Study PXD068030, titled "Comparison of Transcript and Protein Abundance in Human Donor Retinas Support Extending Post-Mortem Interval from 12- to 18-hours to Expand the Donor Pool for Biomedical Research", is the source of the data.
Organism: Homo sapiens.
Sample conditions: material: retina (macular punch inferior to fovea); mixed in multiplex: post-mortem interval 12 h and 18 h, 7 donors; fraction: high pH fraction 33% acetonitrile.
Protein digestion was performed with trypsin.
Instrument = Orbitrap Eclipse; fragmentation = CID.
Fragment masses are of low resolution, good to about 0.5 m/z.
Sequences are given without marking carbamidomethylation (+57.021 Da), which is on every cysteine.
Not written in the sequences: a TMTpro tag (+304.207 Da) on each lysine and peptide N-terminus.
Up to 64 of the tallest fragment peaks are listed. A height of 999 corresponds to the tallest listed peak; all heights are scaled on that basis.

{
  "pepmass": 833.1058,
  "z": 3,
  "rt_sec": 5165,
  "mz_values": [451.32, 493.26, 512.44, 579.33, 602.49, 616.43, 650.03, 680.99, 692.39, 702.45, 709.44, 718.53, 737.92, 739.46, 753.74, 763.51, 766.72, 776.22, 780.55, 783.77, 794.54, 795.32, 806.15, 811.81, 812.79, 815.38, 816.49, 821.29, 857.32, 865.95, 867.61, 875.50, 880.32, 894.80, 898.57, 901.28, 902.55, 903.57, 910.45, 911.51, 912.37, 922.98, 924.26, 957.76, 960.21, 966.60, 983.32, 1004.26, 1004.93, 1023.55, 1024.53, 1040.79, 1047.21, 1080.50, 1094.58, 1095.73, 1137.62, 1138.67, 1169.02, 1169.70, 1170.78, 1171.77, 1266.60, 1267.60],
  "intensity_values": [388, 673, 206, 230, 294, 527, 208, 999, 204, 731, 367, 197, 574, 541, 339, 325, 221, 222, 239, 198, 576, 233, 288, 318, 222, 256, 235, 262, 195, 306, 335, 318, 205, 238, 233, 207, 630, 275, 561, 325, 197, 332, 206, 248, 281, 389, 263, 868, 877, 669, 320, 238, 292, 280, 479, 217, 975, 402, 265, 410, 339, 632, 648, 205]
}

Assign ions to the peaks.
579.33 is y4+, 692.39 is y5+, 763.51 is y6+, 910.45 is y7+, 1080.50 is y9+, 1137.62 is y10+, 1266.60 is y11+, 702.45 is y12++, 766.72 is y14++, 880.32 is y16++, 1040.79 is y19++, 739.46 is b4+, 966.60 is b6+, 1094.58 is b8+, 616.43 is b9++, 680.99 is b10++, 709.44 is b11++, 794.54 is b13++, 960.21 is b16++, 512.44 is y8++ or b7++, 737.92 is y13++ or b12++, 1023.55 is y8+ or b7+, 911.51 is y7+ iso1, 1095.73 is b8+ iso1, 1138.67 is y10+ iso1, 1267.60 is y11+ iso1

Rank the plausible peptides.
ISYAVQGAHEGGIFALCMLR
Certainty: very strong

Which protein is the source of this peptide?
Echinoderm microtubule-associated protein-like 1 (EML1, O00423), residues 451 to 470.

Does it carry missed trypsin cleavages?
None were missed.

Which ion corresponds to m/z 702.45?
The peak at m/z 702.45 is assigned to y12++, which represents the last 12 residues (HEGGIFALCMLR), charge 2+.